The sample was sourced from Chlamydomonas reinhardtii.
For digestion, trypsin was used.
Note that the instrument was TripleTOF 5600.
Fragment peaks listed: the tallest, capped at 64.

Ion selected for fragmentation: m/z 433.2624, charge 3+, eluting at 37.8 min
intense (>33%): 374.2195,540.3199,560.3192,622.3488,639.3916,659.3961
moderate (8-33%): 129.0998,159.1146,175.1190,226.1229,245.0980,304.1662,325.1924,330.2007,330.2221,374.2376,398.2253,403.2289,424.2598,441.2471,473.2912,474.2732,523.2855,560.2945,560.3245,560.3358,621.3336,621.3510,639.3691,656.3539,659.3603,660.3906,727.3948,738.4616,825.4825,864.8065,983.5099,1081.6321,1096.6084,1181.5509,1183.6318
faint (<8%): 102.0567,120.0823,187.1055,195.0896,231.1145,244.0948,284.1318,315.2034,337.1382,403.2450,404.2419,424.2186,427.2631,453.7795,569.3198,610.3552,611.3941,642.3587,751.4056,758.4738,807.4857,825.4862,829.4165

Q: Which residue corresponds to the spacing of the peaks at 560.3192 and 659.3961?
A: The distance between the peaks is 99.0769, which fits the residue mass of valine (V), 99.0684.

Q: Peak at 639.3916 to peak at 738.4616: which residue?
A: The observed gap, 99.0700, agrees with the residue mass of valine (V), 99.0684.

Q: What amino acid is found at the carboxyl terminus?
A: Arginine, i.e. R.

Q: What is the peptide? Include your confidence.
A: SKPQVVVSVAQR, 99%

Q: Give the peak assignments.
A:
175.1190	y(1)
226.1229	int PQ
325.1924	int PQV
330.2007	y(6)^2+
374.2195	y(3)
404.2419	b(8)-H2O^2+
424.2186	b(4)-NH3
424.2598	int PQVV
427.2631	precursor-H2O^3+
441.2471	b(4)
453.7795	b(9)-H2O^2+
473.2912	y(4)
523.2855	b(5)-NH3
540.3199	b(5)
560.3192	y(5)
611.3941	a(6)
622.3488	b(6)-NH3
639.3916	b(6)
642.3587	y(6)-NH3
659.3961	y(6)
738.4616	b(7)
758.4738	y(7)
807.4857	b(8)-H2O
825.4825	b(8)

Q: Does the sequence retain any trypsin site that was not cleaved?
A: None were missed.